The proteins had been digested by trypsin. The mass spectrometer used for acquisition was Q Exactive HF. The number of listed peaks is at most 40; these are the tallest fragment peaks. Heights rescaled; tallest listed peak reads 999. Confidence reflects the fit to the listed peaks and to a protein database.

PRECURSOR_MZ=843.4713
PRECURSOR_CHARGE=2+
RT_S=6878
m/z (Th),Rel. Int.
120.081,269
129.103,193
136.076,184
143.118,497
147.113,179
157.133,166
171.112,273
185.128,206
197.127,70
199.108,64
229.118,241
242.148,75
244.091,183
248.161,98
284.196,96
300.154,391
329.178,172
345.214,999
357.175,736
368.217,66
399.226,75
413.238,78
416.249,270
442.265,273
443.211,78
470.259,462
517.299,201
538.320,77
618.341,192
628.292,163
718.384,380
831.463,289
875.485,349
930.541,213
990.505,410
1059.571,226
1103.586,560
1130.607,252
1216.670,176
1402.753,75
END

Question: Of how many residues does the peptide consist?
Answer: It contains 17 residues.

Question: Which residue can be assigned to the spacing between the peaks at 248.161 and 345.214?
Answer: The gap comes to 97.053. The residue that fits is proline (P), residue mass 97.053.

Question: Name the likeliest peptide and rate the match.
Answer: GIIDAILDGSITTAPTK, near certain, 99%

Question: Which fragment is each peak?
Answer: [(147.113, "y1+"), (248.161, "y2+"), (345.214, "y3+"), (416.249, "y4+"), (517.299, "y5+"), (618.341, "y6+"), (875.485, "y9+"), (990.505, "y10+"), (1103.586, "y11+"), (1216.670, "y12+"), (1402.753, "y14+"), (171.112, "b2+"), (284.196, "b3+"), (399.226, "b4+"), (470.259, "b5+"), (129.103, "y1-H2O+"), (143.118, "a2+"), (442.265, "a5+"), (157.133, "int(AI-CO)"), (185.128, "int(AI)"), (199.108, "int(PT)"), (229.118, "int(ID)"), (300.154, "int(IDA)"), (413.238, "int(IIDA)")]

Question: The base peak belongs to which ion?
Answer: The peak at m/z 345.214 is y3+: the last 3 residues (PTK), charge 1+.

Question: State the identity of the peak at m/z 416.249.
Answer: The identity of the m/z 416.249 peak is y4+: the last 4 residues (APTK), charge 1+.